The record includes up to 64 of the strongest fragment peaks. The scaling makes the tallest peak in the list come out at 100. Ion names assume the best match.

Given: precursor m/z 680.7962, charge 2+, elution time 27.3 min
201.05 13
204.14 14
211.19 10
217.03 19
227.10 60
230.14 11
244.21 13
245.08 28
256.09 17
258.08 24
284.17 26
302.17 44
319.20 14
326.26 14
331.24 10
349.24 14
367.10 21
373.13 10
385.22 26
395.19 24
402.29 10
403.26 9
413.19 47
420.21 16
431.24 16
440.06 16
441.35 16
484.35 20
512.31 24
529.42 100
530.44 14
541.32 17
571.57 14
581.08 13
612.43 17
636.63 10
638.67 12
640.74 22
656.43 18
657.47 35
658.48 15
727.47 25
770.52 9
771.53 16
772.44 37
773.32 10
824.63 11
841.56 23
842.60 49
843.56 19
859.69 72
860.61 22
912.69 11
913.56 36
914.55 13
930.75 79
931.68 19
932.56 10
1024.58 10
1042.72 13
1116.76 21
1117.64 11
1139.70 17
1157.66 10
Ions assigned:
204.14 y2
319.20 y3
529.42 y5
657.47 y6
772.44 y7
859.69 y8
930.75 y9
1116.76 y11
245.08 b2
302.17 b3
431.24 b4
1042.72 b10
1157.66 b11
512.31 y5-NH3
841.56 y8-H2O
913.56 y9-NH3
227.10 b2-H2O
284.17 b3-H2O
413.19 b4-H2O
484.35 b5-H2O
1024.58 b10-H2O
1139.70 b11-H2O
530.44 y5 isotope
658.48 y6 isotope
773.32 y7 isotope
860.61 y8 isotope
914.55 y9-NH3 isotope
931.68 y9 isotope
1117.64 y11 isotope
Proposed sequence: EDGEASDKPLDNA (high)
Molecular formula: C54H85N15O26; Precursor mass error: -0.9 ppm; Matched intensity: 60%; Cleavages seen: 9 of 12; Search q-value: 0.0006; Measured neutral mass: 1359.578 Da; Stretches of unproven order: E1-D2, P9-L10, N12-A13

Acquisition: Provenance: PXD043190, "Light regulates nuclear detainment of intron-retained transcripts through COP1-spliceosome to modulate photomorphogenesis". The material is from Arabidopsis thaliana. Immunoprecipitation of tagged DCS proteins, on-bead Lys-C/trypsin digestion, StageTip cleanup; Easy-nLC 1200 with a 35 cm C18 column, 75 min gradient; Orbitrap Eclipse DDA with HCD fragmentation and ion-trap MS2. Experimental condition: genotype: DCS4 overexpression (Flag tag); treatment: immunoprecipitation bait DCS4 (Flag tag). Proteins were cut into peptides with trypsin. The data were collected using HCD fragmentation. MS2 resolution: low (0.5 m/z tolerance).